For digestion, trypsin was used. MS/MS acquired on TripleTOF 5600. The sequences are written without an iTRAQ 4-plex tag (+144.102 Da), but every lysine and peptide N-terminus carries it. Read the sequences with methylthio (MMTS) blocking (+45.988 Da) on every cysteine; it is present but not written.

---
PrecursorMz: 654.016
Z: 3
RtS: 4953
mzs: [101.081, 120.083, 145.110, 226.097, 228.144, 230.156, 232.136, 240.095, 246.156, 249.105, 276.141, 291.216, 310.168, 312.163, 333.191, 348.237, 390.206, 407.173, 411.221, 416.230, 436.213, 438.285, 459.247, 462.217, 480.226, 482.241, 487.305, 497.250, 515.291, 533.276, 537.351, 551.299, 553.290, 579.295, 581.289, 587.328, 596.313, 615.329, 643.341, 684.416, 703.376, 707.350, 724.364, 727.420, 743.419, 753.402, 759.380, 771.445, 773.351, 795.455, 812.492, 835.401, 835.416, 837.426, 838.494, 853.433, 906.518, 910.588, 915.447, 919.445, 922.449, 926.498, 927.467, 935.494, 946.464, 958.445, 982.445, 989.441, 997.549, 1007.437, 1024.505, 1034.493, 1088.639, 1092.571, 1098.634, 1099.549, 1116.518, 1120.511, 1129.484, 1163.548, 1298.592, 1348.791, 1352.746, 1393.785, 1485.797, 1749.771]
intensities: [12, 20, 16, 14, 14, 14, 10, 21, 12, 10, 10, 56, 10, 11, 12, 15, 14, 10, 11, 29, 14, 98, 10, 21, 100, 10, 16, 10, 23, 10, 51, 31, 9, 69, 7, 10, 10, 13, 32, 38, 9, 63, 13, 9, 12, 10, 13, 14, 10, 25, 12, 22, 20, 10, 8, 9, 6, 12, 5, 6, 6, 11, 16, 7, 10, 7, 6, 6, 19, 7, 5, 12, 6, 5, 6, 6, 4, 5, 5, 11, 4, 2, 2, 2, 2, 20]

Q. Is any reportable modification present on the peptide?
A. Yes, list oxidation on M3.

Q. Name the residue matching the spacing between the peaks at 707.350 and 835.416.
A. The spacing of 128.066 matches glutamine (Q), whose residue mass is 128.059.

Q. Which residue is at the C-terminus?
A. Lysine, i.e. K.

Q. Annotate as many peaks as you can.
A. 291.216 y1 +K; 438.285 y2 +F; 537.351 y3 +V; 684.416 y4 +F; 812.492 y5 +Q; 997.549 y7 +AN; 333.191 b2 +ST; 480.226 b3 +M[Oxidation]; 579.295 b4 +V; 707.350 b5 +Q; 835.416 b6 +Q; 1034.493 b8 +QA; 795.455 y5-NH3; 416.230 b3-CH4SO; 462.217 b3-H2O; 551.299 a4; 120.083 F immonium; 145.110 tag ion

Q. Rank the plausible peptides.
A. STM[Oxidation]VQQQANQFVFK (near certain, 99%)

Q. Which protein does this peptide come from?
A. Large ribosomal subunit protein uL23 (rplW, B5ELY1), residues 19 to 32.

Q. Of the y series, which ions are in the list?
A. y1, y2, y3, y4, y5 and y7.